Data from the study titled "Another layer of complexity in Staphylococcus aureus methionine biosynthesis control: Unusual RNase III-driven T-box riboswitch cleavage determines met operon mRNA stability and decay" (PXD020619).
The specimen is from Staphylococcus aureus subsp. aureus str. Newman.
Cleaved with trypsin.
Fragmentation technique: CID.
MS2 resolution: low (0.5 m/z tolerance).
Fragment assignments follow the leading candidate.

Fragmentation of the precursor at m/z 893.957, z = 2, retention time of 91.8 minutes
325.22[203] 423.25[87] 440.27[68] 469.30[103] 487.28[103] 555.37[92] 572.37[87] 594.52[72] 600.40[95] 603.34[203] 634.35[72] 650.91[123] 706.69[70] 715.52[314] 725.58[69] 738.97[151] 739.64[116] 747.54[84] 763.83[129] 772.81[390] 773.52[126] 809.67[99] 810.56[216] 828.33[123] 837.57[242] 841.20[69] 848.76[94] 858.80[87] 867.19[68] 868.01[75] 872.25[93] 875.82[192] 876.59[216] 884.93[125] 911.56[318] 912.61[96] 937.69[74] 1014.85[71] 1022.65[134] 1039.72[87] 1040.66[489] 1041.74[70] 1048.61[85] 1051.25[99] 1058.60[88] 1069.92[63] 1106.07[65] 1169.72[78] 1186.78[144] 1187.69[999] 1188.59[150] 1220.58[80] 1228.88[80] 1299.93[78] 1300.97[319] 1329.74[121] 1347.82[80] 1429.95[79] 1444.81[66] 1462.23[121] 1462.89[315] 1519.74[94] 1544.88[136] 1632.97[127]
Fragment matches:
m/z 325.22: y3
m/z 423.25: y4-17
m/z 440.27: y4
m/z 469.30: b4-18
m/z 487.28: b4
m/z 572.37: a5
m/z 594.52: y10^2
m/z 600.40: b5
m/z 603.34: y5
m/z 650.91: y11^2
m/z 706.69: y12-18^2
m/z 715.52: y12^2
m/z 739.64: y6
m/z 747.54: b6
m/z 772.81: y13^2
m/z 810.56: y7
m/z 837.57: y14^2
m/z 876.59: b7
m/z 884.93: precursor-18^2
m/z 911.56: y8
m/z 912.61: y8+i
m/z 1022.65: y9-18
m/z 1040.66: y9
m/z 1041.74: y9+i
m/z 1048.61: b9
m/z 1169.72: y10-18
m/z 1187.69: y10
m/z 1188.59: y10+i
m/z 1300.97: y11
m/z 1329.74: b11-18
m/z 1347.82: b11
m/z 1429.95: y12
m/z 1444.81: b12-18
m/z 1462.89: b12
m/z 1519.74: b13
m/z 1544.88: y13
m/z 1632.97: b14
Suggested sequence: IEDELFETAK(+8.01)YDGIK(+8.01) - 99%
PTMs: a heavy SILAC label on K10 and a heavy SILAC label on K15
Elemental formula: C68[13C]12H123N13[15N]4O28
Theoretical neutral mass: 1785.9007 Da
Matched intensity: 72%
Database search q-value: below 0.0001
Protein: Enolase (eno, A6QF85)
Precursor neutral mass: 1785.899 Da
Stretches of unproven order: none